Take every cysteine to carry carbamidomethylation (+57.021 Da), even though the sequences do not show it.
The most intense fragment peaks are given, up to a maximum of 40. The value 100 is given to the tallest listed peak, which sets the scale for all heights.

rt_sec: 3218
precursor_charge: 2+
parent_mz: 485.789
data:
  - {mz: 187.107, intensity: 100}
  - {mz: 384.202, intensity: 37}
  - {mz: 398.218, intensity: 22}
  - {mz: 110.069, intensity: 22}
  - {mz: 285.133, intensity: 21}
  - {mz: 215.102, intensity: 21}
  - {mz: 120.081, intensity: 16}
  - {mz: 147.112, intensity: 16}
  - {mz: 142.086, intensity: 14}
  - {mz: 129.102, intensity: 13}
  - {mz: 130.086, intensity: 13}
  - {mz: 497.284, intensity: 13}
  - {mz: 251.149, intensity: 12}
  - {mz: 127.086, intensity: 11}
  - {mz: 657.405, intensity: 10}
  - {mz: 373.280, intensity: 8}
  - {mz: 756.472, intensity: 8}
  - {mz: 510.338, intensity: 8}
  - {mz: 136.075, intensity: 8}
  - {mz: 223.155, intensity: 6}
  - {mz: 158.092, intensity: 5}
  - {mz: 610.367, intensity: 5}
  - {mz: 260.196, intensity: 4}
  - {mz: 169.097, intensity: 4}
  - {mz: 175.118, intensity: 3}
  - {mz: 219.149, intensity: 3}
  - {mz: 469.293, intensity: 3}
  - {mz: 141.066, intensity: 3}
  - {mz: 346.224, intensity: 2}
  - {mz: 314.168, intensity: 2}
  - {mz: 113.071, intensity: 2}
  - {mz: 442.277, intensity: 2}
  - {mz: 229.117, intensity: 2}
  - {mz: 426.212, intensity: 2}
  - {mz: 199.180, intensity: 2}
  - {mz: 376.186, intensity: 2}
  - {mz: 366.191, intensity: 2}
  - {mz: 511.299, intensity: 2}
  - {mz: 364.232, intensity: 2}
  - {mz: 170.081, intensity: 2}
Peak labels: {"110.069": "immonium H", "120.081": "immonium F", "129.102": "y1-H2O", "130.086": "y1-NH3", "147.112": "y1", "187.107": "a2", "215.102": "b2", "223.155": "HL-CO internal", "251.149": "HL internal", "260.196": "y2", "285.133": "FH internal", "314.168": "b3", "364.232": "HLL internal", "373.280": "y3", "384.202": "VFH internal", "398.218": "FHL internal", "497.284": "VFHL internal", "510.338": "y4", "511.299": "FHLL internal", "657.405": "y5", "756.472": "y6"}
Rank 1: DVVFHLLK [99%]
PTMs: none
Elemental formula: C47H75N11O11
Theoretical neutral mass: 969.5648 Da
Bond coverage: 6 of 7
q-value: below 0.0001
Protein match: AAA domain-containing protein (HMPREF9195_00268, A0AA87NSC0)
Position in protein: 337-344
Neutral mass: 969.563 Da

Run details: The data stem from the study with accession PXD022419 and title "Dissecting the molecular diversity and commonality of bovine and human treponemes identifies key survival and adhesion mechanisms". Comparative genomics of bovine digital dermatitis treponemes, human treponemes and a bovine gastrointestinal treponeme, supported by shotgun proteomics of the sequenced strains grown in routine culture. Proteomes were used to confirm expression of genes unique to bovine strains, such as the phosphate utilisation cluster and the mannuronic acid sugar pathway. Experimental condition: material: cell pellet. For digestion, trypsin was used. The instrument in this experiment was Q Exactive.